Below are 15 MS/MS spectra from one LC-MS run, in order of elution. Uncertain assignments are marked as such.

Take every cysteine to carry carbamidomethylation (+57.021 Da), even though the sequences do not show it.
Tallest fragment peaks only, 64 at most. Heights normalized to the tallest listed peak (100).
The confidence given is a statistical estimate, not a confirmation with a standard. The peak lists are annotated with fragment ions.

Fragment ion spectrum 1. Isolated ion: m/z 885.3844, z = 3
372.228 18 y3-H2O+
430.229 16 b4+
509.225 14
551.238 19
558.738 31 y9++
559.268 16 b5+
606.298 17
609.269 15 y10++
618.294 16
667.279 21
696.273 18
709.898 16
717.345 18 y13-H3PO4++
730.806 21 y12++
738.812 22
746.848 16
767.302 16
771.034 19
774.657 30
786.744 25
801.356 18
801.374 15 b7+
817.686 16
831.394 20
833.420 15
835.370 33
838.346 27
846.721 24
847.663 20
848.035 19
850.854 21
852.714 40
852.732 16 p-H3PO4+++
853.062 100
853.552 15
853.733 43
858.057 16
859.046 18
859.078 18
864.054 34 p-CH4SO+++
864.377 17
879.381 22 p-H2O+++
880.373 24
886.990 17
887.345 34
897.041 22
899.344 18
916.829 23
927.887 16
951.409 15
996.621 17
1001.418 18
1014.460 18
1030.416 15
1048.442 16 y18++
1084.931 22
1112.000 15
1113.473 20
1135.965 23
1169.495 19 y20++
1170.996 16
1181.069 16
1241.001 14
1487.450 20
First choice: STQIENQHQGAQDTSDLM[Oxidation]S[Phospho]PSKR (55%); alternatively STQIENQHQGAQDTSDLM[Oxidation]SPS[Phospho]KR (15%); alternatively STQIENQHQGAQDTS[Phospho]DLM[Oxidation]SPSKR (10%)

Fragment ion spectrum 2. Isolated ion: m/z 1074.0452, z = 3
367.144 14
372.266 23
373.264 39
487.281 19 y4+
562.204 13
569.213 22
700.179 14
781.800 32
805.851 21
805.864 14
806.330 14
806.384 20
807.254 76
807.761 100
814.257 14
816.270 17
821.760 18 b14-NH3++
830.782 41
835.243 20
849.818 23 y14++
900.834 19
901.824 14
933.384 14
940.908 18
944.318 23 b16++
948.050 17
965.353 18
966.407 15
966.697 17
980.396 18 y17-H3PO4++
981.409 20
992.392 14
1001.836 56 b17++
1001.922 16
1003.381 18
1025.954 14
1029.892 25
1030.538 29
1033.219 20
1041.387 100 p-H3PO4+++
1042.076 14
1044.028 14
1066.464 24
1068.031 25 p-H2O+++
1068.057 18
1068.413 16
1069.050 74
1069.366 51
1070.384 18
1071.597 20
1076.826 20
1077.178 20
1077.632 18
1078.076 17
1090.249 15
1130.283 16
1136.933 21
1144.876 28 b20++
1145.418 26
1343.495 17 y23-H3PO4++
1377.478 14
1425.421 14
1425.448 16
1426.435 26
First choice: HNQGDS[Phospho]DDDVEETHPMDGNDS[Phospho]DYDPKK (65%); alternatively HNQGDS[Phospho]DDDVEETHPMDGNDSDY[Phospho]DPKK (20%)

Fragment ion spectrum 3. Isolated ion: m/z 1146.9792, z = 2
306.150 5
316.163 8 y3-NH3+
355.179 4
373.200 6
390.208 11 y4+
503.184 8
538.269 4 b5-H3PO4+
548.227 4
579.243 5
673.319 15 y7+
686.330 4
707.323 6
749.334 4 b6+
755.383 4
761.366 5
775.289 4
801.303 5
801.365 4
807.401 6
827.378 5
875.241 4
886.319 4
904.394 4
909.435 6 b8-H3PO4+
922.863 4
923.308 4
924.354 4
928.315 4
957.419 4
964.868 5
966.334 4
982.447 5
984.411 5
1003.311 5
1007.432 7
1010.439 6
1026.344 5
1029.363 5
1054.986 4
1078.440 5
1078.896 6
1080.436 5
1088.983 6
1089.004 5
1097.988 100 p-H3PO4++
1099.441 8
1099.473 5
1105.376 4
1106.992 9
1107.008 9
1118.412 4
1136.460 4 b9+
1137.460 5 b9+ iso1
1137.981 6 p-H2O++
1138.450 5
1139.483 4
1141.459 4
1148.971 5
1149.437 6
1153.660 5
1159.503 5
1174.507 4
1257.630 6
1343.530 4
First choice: SQRPS[Phospho]LEEEPEEEPGEGGTR (50%); alternatively S[Phospho]QRPSLEEEPEEEPGEGGTR (40%)

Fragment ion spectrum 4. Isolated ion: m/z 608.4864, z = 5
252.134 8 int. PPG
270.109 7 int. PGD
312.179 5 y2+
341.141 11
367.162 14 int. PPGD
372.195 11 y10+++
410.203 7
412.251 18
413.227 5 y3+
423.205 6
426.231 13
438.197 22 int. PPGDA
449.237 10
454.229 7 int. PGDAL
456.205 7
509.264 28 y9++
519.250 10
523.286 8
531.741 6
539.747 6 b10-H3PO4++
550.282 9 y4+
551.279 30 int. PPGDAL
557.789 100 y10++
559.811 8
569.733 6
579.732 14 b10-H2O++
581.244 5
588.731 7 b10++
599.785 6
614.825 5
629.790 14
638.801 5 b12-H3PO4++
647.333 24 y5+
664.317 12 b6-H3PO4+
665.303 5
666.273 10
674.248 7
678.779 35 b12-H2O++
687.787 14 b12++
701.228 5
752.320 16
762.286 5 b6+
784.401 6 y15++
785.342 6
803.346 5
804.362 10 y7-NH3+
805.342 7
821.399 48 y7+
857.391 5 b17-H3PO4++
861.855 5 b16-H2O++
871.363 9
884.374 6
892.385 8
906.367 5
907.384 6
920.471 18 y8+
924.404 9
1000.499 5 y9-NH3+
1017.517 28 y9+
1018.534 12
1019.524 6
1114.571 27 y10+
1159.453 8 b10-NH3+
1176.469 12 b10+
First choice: NSQKHS[Phospho]PTSEPTPPGDALPPVSSPHTHR (55%); alternatively NS[Phospho]QKHSPTSEPTPPGDALPPVSSPHTHR (25%)

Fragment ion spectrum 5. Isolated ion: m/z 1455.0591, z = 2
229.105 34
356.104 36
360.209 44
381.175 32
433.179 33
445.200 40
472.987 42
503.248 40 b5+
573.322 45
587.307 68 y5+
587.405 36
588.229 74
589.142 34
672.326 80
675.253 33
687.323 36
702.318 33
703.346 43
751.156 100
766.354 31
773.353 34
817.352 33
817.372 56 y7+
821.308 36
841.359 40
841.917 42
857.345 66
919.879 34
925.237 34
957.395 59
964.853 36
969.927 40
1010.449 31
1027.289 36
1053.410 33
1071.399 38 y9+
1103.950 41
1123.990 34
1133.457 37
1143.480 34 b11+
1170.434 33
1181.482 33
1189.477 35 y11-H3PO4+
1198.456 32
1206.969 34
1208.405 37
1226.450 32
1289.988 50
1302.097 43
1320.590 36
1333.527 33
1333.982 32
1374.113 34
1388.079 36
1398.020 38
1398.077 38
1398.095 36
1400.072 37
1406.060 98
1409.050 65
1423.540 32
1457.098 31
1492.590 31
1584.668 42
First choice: SISQSSTDSYSSAASYTDSS[Phospho]DDEVSPR (25%); alternatively SISQSSTDSYSSAASYTDSSDDEVS[Phospho]PR (20%); alternatively SISQSSTDSYSSAASYTDS[Phospho]SDDEVSPR (10%)

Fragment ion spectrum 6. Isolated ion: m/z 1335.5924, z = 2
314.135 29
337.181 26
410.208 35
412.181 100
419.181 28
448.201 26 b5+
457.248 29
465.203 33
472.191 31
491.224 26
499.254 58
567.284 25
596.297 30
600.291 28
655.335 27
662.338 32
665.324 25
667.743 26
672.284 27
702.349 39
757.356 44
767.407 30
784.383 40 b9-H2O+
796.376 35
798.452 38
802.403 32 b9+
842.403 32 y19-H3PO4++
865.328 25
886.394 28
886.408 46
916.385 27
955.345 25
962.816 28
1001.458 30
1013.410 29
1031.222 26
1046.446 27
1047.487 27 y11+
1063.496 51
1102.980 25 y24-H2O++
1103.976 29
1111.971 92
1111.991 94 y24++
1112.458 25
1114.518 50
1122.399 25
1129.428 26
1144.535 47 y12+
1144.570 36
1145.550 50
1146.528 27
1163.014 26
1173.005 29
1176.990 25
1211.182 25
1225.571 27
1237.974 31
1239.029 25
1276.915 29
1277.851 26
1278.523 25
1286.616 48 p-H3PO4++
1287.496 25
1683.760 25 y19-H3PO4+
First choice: SSTATPGVTSGPSASGT[Phospho]PPSEGGGGSFPR (30%); alternatively SSTATPGVTSGPSAS[Phospho]GTPPSEGGGGSFPR (20%); alternatively SSTATPGVTSGPS[Phospho]ASGTPPSEGGGGSFPR (5%)

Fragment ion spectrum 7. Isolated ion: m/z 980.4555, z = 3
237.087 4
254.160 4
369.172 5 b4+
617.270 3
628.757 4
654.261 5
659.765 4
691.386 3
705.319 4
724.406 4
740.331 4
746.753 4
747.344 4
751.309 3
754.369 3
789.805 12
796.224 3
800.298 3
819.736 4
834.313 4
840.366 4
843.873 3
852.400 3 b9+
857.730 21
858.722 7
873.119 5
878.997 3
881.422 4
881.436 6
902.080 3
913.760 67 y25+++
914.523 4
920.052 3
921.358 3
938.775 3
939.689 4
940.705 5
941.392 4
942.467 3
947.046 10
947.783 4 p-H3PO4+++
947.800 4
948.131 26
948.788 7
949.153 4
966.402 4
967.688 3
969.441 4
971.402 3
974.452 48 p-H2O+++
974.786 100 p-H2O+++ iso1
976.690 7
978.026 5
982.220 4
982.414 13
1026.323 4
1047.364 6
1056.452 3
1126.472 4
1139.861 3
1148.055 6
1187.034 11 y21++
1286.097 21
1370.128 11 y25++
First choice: EAPAPTPTSLEVSS[Phospho]PPDTTEEVDHKPK (30%); alternatively EAPAPTPTSLEVS[Phospho]SPPDTTEEVDHKPK (10%); alternatively EAPAPTPTSLEVSSPPDT[Phospho]TEEVDHKPK (10%); alternatively EAPAPTPTSLEVSSPPDTT[Phospho]EEVDHKPK (5%)

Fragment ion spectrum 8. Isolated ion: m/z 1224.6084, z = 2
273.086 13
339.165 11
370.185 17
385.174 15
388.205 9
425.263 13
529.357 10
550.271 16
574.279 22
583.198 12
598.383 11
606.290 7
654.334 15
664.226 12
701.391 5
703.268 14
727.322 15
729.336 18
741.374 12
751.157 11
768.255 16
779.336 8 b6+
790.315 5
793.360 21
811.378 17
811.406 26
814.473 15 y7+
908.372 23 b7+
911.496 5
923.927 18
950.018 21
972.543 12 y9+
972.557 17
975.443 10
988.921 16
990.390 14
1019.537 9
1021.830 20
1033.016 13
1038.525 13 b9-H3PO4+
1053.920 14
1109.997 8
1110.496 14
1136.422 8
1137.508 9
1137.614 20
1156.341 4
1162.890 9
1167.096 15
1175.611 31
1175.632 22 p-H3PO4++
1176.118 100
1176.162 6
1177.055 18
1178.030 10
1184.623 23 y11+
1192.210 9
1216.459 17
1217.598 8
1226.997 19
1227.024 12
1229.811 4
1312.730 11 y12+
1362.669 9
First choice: RVS[Phospho]QDLEVEKPDASPTSLQLR (90%)

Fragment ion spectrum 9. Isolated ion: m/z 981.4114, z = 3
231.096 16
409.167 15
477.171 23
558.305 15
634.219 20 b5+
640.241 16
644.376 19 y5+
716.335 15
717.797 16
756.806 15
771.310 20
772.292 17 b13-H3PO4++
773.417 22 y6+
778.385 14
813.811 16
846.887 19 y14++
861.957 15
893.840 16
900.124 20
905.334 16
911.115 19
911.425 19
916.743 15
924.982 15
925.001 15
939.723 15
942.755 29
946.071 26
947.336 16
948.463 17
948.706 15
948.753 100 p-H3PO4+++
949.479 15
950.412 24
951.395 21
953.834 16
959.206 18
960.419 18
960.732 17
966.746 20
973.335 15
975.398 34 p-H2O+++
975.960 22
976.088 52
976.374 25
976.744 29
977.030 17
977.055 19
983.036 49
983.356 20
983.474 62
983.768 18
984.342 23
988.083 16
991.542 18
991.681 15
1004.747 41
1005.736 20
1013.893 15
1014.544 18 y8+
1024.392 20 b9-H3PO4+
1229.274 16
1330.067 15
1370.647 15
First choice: HLESS[Phospho]DEDEKM[Oxidation]DEESAQIEEVLQR (45%); alternatively HLES[Phospho]SDEDEKM[Oxidation]DEESAQIEEVLQR (40%)

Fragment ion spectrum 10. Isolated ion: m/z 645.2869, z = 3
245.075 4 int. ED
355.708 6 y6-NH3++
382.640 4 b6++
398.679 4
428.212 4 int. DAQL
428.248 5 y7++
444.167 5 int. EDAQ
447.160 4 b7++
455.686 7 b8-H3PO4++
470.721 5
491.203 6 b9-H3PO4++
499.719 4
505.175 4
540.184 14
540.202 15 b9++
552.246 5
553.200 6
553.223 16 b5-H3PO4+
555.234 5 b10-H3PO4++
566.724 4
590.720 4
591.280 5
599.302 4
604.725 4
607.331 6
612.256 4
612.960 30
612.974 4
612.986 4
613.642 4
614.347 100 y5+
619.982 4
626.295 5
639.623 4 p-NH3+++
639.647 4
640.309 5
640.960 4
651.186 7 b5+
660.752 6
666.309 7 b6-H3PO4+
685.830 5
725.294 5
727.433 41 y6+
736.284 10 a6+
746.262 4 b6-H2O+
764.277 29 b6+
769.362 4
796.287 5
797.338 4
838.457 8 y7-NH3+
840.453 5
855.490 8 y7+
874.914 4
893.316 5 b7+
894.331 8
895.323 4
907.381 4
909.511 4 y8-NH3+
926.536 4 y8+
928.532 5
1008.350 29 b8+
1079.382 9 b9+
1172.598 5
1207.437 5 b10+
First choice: HS[Phospho]QSMIEDAQLPLEQK (45%); alternatively HSQS[Phospho]MIEDAQLPLEQK (40%)

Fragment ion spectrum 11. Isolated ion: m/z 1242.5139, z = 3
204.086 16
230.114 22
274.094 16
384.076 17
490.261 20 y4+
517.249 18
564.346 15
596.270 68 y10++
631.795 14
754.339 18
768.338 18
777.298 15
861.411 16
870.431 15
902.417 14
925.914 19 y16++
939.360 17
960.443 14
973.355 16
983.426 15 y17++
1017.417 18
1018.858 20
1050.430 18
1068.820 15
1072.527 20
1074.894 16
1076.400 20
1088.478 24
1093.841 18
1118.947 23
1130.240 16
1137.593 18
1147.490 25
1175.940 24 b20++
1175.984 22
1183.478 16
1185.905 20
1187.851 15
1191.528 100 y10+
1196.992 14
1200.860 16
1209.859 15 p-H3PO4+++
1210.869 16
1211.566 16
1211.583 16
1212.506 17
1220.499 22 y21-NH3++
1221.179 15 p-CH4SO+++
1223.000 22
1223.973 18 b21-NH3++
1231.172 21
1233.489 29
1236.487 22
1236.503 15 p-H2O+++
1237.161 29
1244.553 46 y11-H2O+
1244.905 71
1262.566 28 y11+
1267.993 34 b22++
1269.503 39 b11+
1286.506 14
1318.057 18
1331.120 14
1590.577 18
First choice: ES[Phospho]IAESKSPEMSM[Oxidation]QEDCISDIAPMQTDEQTNK (35%); alternatively ESIAESKS[Phospho]PEMSM[Oxidation]QEDCISDIAPMQTDEQTNK (25%); alternatively ESIAESKS[Phospho]PEM[Oxidation]SMQEDCISDIAPMQTDEQTNK (15%); alternatively ESIAES[Phospho]KSPEMSM[Oxidation]QEDCISDIAPMQTDEQTNK (10%)

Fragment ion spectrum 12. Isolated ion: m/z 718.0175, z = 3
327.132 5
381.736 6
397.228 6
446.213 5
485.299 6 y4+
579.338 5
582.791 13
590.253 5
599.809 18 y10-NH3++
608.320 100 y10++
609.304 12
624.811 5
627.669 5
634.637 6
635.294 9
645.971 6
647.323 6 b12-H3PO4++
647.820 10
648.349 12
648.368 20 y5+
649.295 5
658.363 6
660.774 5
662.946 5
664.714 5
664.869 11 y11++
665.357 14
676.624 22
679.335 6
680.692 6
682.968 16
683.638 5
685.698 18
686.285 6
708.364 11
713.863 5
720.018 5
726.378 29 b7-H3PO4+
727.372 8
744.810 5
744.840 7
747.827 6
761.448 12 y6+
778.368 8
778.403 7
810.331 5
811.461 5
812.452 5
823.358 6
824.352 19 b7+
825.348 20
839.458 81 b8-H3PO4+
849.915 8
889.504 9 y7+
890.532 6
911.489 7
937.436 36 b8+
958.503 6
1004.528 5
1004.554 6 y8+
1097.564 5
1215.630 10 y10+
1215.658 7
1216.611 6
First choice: AS[Phospho]DKQTLLPNDQLYQPLK (60%); alternatively ASDKQT[Phospho]LLPNDQLYQPLK (30%)

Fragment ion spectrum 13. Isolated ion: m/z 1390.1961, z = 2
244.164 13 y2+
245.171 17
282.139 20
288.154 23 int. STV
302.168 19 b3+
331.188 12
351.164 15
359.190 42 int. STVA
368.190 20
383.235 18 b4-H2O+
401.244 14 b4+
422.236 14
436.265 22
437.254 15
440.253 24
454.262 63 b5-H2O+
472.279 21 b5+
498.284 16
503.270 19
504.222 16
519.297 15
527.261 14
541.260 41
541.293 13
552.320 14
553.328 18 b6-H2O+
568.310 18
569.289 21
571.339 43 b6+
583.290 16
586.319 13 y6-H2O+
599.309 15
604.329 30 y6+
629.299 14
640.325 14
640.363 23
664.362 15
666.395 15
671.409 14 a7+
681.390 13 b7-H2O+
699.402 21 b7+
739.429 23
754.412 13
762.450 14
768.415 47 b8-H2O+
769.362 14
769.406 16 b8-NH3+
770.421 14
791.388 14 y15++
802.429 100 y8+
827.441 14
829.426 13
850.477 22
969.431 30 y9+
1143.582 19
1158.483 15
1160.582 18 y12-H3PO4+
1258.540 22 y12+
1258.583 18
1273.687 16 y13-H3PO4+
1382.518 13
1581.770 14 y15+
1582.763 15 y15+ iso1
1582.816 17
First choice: ISTVAVQSVNAGAPLITSTS[Phospho]PTTATSPK (80%)

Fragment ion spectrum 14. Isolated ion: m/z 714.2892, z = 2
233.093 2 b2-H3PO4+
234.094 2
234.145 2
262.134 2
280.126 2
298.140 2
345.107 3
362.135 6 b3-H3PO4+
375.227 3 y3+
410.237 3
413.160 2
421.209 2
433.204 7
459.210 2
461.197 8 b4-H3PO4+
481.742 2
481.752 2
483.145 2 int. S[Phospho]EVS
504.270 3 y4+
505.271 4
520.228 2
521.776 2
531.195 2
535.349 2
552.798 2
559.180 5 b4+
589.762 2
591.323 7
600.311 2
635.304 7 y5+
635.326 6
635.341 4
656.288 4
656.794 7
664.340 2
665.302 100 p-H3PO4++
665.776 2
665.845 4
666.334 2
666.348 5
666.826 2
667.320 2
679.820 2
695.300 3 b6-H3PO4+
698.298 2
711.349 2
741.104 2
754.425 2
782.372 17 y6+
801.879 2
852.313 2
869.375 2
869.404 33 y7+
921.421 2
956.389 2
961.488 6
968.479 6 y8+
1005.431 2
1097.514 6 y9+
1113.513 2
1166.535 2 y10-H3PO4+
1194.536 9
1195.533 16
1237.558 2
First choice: YS[Phospho]EVSFMELDK (99%)

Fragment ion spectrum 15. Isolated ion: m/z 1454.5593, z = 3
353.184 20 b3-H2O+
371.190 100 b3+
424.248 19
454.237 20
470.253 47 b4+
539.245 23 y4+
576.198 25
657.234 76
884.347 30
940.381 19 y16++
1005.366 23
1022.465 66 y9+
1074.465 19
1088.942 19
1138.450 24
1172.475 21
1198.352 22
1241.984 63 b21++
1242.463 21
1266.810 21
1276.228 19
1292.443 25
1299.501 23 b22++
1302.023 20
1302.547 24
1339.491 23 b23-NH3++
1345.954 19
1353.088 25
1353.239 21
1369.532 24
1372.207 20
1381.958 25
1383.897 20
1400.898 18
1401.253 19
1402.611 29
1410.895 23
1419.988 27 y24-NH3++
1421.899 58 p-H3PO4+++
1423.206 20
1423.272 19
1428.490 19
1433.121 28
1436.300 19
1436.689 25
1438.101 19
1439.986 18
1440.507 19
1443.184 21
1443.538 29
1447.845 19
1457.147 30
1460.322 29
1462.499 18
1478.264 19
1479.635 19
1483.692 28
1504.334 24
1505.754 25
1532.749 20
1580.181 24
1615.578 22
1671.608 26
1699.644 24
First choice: EQLVPGS[Phospho]DKVEEDSEDEEEEEDPSES[Phospho]DFPGELSGFCR (30%); alternatively EQLVPGS[Phospho]DKVEEDSEDEEEEEDPS[Phospho]ESDFPGELSGFCR (10%); alternatively EQLVPGSDKVEEDS[Phospho]EDEEEEEDPSES[Phospho]DFPGELSGFCR (10%)

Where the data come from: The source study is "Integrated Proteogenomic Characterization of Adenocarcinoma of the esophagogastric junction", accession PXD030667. The sample was taken from Homo sapiens. For digestion, trypsin was used. The instrument in this experiment was autoflex.